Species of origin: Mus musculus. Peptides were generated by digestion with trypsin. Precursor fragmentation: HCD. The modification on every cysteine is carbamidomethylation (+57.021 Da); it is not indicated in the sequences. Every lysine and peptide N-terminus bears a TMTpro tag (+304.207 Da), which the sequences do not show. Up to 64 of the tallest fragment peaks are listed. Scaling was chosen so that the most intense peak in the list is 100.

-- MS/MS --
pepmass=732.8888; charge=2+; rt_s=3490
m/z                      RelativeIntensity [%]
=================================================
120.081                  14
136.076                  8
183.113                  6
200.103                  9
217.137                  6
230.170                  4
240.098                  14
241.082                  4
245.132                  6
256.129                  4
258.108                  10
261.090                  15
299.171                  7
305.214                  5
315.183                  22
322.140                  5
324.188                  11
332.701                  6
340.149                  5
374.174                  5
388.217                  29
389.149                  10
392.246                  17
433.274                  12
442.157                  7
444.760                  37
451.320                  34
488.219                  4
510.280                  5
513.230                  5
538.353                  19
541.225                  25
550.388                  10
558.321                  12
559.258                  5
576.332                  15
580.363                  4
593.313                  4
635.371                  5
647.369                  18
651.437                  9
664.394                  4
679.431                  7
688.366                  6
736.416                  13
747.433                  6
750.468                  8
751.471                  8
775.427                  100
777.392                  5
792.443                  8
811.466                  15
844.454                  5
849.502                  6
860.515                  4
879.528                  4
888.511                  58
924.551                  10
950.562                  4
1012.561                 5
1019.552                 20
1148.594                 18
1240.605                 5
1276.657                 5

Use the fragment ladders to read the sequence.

For the precursor at m/z 732.8888 in charge state 2+, the neutral mass is 1463.763 Da.

Series: b; read from: N-terminus; start: a proton (1.007):
b1 392.246: +391.239 = S with the terminal +304.21
b3 576.332: +184.086 = a gap consistent with P + S
b4 647.369: +71.037 = A
b5 775.427: +128.058 = Q
b6 888.511: +113.084 = L/I
b7 1019.552: +131.041 = M
b8 1148.594: +129.042 = E
b9 1276.657: +128.063 = Q
Whole peptide (MH+, less water) minus the last b ion: 170.10 = a gap consistent with A + V, or G + L/I

The steps fix S<gap 184.086>AQLMEQ<gap 170.10>, where a mass stands for residues that they leave open. Each L may be isoleucine.

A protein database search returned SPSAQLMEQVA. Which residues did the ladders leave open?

184.086 Da is PS, whose residues add up to 184.085.
170.10 Da is VA, whose residues add up to 170.106.
Total: 1463.761 Da calculated, 1463.763 Da from the precursor.

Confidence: very strong, 99%
Assigned peaks:
- internal PSA, 256.129
- y3-H2O, 299.171
- cleaved tag, 305.214
- internal LME, 374.174
- internal MEQ, 389.149
- b1, 392.246
- internal MEQV, 488.219
- b3-H2O, 558.321
- y5-H2O, 559.258
- b3, 576.332
- b4, 647.369
- a5, 747.433
- b5, 775.427
- a6, 860.515
- b6, 888.511
- b7, 1019.552
- b8, 1148.594
- b9, 1276.657